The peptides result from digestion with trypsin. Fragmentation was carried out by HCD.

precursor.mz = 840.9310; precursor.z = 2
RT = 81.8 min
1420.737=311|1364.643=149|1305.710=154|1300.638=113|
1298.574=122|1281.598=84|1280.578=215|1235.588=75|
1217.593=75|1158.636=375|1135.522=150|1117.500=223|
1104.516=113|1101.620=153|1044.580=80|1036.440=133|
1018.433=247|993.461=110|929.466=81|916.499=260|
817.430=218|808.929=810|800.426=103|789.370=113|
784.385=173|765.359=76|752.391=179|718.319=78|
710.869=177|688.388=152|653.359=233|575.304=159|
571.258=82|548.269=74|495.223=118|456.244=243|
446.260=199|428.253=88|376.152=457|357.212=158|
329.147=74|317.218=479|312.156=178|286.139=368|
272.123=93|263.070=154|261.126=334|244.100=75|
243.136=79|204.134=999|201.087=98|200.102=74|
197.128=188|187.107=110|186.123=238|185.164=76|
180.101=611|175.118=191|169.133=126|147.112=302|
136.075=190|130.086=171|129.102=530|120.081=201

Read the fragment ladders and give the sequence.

The precursor ion (m/z 840.9310, charge 2+) has a neutral mass of 1679.847 Da.

y series (read from the C-terminus; start 19.018, water plus a proton):
y1 147.112: +128.094 = K
y2 204.134: +57.022 = G
y3 317.218: +113.084 = L/I
y4 446.260: +129.042 = E
y5 575.304: +129.044 = E
y6 688.388: +113.084 = L/I
y7 817.430: +129.042 = E
y8 916.499: +99.069 = V
y9 1044.580: +128.081 = K
y10 1101.620: +57.040 = G
y11 1158.636: +57.016 = G
y12 1305.710: +147.074 = F
y13 1420.737: +115.027 = D
From the end of the y ladder to the whole peptide (MH+): 260.12 = maybe L/I + M(+15.99), or P + Y; order not shown

b series, read from the N-terminus, beginning at a proton (1.007):
b2 261.126: +260.119 = maybe L/I + M(+15.99), or P + Y; order not shown
b3 376.152: +115.026 = D
b? 765.359: +389.207 = a stretch that the mass alone does not identify
b? 993.461: +228.102 = maybe D + L/I, or E + V, or M + P, or N + N; order not shown
b? 1235.588: +242.127 = maybe E + L/I, or K + N; order not shown
b? 1364.643: +129.055 = E
The whole peptide (MH+ - H2O) lies 298.20 above the last b ion, matching a stretch that the mass alone does not identify

Sequence with mass gaps: [gap 260.119]DFGGKVELEELGK. I and L are not distinguished.

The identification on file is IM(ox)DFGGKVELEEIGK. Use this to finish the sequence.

Gap 260.119 -> IM(ox) (260.119)
Calculated mass 1679.844 Da; observed 1679.847 Da.

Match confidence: 0.99
Peak annotations: 120.081 [imm(F)], 129.102 [y1-H2O], 130.086 [y1-NH3], 147.112 [y1], 186.123 [y2-H2O], 187.107 [y2-NH3], 197.128 [b2-CH4SO], 204.134 [y2], 243.136 [int EL], 261.126 [b2], 263.070 [int M(ox)D], 312.156 [b3-CH4SO], 317.218 [y3], 357.212 [int KVE], 376.152 [b3], 428.253 [y4-H2O], 446.260 [y4], 575.304 [y5], 653.359 [y12(2+)], 688.388 [y6], 710.869 [y13(2+)], 752.391 [y14-CH4SO(2+)], 765.359 [b7], 784.385 [y14(2+)], 800.426 [b8-CH4SO], 808.929 [prec-CH4SO(2+)], 817.430 [y7], 916.499 [y8], 929.466 [b9-CH4SO], 993.461 [b9], 1044.580 [y9], 1101.620 [y10], 1158.636 [y11], 1217.593 [b11-H2O], 1235.588 [b11], 1300.638 [b12-CH4SO], 1305.710 [y12], 1364.643 [b12], 1420.737 [y13]